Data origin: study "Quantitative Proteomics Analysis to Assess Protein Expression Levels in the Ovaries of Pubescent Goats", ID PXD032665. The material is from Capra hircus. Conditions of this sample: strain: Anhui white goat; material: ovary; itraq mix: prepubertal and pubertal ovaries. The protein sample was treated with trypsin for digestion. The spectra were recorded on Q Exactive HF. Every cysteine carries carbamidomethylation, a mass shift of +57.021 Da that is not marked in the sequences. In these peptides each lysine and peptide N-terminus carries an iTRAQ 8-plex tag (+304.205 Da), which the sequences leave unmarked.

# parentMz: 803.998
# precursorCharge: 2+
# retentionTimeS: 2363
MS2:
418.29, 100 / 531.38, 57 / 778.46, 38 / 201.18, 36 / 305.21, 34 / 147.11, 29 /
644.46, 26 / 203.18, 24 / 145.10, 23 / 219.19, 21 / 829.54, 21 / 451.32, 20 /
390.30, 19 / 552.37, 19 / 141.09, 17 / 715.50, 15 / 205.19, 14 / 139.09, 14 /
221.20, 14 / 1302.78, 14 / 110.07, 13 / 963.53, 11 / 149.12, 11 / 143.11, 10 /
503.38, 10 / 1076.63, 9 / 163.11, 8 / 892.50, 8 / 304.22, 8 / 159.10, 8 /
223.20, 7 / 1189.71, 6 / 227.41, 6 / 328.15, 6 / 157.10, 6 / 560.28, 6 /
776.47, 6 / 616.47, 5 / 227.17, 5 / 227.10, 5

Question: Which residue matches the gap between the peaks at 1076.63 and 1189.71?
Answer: A difference of 113.08 is observed; it matches leucine or isoleucine (L/I), residue mass 113.08.

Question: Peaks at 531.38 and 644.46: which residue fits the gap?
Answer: A residue mass of 113.08, that of leucine or isoleucine (L/I), matches the observed gap of 113.08.

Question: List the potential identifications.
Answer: IIIANPETK, 0.99

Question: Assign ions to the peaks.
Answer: int. PE at 227.10 | int. II at 227.17 | int. PET at 328.15 | a1 at 390.30 | b1 at 418.29 | y1 at 451.32 | a2 at 503.38 | b2 at 531.38 | y2 at 552.37 | a3 at 616.47 | b3 at 644.46 | b4 at 715.50 | y4 at 778.46 | b5 at 829.54 | y5 at 892.50 | y6 at 963.53 | y7 at 1076.63 | y8 at 1189.71

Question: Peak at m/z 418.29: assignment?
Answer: m/z 418.29 is b1: the first residue (I), charge 1+.